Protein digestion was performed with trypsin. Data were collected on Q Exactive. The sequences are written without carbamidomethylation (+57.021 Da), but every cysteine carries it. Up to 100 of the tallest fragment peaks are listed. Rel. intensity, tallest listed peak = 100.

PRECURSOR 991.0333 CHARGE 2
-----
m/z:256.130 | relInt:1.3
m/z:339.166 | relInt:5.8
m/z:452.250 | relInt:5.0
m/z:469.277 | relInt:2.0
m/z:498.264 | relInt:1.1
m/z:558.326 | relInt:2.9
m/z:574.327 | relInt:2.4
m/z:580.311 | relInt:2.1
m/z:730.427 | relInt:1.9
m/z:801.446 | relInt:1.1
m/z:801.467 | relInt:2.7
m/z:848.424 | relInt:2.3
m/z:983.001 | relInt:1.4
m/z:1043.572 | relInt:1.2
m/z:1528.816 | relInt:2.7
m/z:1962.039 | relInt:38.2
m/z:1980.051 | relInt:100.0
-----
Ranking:
1. ELTHLCLAKNP(+15.99)IGNTGVK	long shot, 25%
Labelled peaks:
ion	m/z
y8	801.446
y10	1043.572